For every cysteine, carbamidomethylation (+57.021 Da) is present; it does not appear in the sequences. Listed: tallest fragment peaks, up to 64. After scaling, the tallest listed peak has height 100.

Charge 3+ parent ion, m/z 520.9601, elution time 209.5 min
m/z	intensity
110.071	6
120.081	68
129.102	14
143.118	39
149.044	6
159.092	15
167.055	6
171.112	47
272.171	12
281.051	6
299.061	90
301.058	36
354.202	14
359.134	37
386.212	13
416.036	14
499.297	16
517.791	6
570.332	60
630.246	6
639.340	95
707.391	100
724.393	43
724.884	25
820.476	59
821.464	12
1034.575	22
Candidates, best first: {"LGLGWDVLHALNPR": "99%"}
Formula: C72H113N21O18
Theoretical neutral mass: 1559.8572 Da
Error: +0.8 ppm
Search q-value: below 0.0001
Taxon: Pseudomonas putida
Ion assignments: 110.071 immonium H, 143.118 a2, 159.092 immonium W, 171.112 b2, 272.171 y2, 354.202 y6++, 359.134 int. GWD, 386.212 y3, 499.297 y4, 517.791 y9++, 570.332 y5, 639.340 y11++, 707.391 y6, 724.393 y13++, 820.476 y7, 1034.575 y9

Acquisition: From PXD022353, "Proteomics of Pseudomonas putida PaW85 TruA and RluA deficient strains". Source organism: Pseudomonas putida KT2440. Sample conditions: strain: PaW85 (KT2440 isogenic); material: whole cells; genotype: truA deletion; medium: M9 glucose + casamino acids; time: mid-log phase. Protease used: trypsin. Tandem mass spectra were obtained on LTQ Orbitrap XL.